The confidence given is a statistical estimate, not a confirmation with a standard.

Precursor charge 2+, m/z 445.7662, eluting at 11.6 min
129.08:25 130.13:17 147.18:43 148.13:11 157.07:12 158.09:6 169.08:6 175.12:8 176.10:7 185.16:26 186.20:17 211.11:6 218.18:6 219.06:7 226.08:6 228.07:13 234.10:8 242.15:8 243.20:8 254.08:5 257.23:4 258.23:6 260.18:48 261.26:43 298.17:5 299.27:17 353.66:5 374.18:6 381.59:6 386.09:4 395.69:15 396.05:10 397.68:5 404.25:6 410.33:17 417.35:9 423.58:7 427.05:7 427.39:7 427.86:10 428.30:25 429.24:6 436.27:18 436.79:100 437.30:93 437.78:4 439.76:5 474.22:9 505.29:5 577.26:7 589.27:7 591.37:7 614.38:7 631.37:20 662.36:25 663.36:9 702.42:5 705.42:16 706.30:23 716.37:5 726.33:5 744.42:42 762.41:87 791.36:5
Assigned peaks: 147.18 y1+ +K | 260.18 y2+ +I | 505.29 y5+ +SSA | 705.42 y7+ +SI | 762.41 y8+ +G | 631.37 b7+ | 744.42 b8+ +I | 129.08 y1-H2O+ | 242.15 y2-H2O+ | 169.08 b2-NH3+ | 614.38 b7-NH3+ | 726.33 b8-H2O+ | 436.79 precursor-H2O++
Interpretation: KGSISSAIK
Confidence: firm, 98%
PTMs: none | Theoretical neutral mass: 889.5233 Da | Mass error: -6.1 ppm | Intensity explained: 41% | Bond coverage: 5 of 8 | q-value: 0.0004 | Protein: 26S proteasome regulatory subunit RPN2 C-terminal domain-containing protein (AB1Y20_019480, A0AB34JV60) | Taxon: Prymnesium parvum

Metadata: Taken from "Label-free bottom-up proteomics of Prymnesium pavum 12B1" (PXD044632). The sample material stems from Prymnesium parvum. Experimental condition: strain: 12B1; material: lyophilized cell pellet; extract: tryptic peptides (urea/SDS lysate). The digestion used trypsin. The mass spectrometer used was Orbitrap Fusion, with CID as the fragmentation method. Fragment masses are of low resolution, good to about 0.5 m/z.